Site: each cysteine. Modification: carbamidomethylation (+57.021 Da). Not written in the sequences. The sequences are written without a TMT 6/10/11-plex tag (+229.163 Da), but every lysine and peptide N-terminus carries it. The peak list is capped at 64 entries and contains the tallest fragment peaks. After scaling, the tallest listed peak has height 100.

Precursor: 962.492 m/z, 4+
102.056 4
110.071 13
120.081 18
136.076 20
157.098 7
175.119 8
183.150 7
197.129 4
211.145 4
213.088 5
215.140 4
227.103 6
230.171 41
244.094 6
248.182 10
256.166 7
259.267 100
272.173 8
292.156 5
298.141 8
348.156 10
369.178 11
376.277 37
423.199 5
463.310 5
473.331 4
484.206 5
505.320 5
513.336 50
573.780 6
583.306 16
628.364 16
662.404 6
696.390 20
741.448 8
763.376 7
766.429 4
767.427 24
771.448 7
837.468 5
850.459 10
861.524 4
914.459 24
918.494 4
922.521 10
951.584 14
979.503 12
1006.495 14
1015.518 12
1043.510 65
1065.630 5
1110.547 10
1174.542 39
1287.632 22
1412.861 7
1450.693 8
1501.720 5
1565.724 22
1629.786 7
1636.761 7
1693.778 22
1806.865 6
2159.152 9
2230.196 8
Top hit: ESHLAM(ox)EMLYDAGIITSAEFVEVNPILDHK
Conf.: 90%
Monoisotopic mass: 3845.9625 Da; From protein: Arginase (rocF, P39138); Protein's organism: Bacillus subtilis; Order not shown by the fragments: E1-H3, I15-V23, P25-I26
Peak labels:
| m/z | ion |
|---|---|
| 102.06 | imm(E) |
| 110.07 | imm(H) |
| 120.08 | imm(F) |
| 136.08 | imm(Y) |
| 183.15 | int PI-28 |
| 197.13 | int IT-18 |
| 211.15 | int PI |
| 215.14 | int IT |
| 230.17 | intact tag |
| 244.09 | int DAG |
| 292.16 | b3^2 |
| 348.16 | int AEF |
| 376.28 | y1 |
| 513.34 | y2 |
| 583.31 | b3 |
| 628.36 | y3 |
| 696.39 | b4 |
| 741.45 | y4 |
| 767.43 | b5 |
| 850.46 | b6-64 |
| 914.46 | b6 |
| 951.58 | y6 |
| 979.50 | b7-64 |
| 1015.52 | a7 |
| 1043.51 | b7 |
| 1065.63 | y7 |
| 1110.55 | b8-64 |
| 1174.54 | b8 |
| 1287.63 | b9 |
| 1450.69 | b10 |
| 1501.72 | b11-64 |
| 1565.72 | b11 |
| 1629.79 | b13-64 |
| 1636.76 | b12 |
| 1693.78 | b13 |
| 1806.87 | b14 |

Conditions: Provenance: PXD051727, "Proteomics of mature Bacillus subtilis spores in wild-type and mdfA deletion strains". The specimen is from Bacillus subtilis PY79. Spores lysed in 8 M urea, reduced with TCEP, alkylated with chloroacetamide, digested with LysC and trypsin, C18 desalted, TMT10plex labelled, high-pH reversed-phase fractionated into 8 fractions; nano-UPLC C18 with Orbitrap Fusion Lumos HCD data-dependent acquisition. Conditions of this sample: strain: PY79; material: mature spores; extract: high pH reversed-phase peptide fraction; fraction: 4. Digestion protease: trypsin.